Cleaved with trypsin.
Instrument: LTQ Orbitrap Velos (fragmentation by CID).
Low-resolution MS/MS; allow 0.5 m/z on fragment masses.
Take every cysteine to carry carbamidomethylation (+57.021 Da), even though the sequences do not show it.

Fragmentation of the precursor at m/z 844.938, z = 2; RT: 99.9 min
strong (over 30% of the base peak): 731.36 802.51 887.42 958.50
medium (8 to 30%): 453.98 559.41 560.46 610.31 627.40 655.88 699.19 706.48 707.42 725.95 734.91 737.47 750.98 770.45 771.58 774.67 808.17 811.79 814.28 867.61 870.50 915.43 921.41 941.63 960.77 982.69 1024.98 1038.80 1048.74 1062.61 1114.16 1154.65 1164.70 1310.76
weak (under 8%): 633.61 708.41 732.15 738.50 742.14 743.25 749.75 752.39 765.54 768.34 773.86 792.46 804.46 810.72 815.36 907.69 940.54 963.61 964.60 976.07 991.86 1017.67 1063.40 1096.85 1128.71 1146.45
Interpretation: VGAADNVFLAPVGVSAAM
Conf.: 90%
Chemical formula: C75H121N19O23S
Backbone bonds with an ion: 6 of 17
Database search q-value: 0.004
Termini: one end was not made by the enzyme
Residues the ladder does not order: V1-V7, P11-V12, G13-V14, S15-M18
Annotated peaks: 610.31 (b7-NH3); 627.40 (b7); 731.36 (y8); 802.51 (y9); 870.50 (b9-NH3); 887.42 (b9); 915.43 (y10); 940.54 (b10-H2O); 958.50 (b10); 1062.61 (y11); 1154.65 (b12); 1310.76 (b14)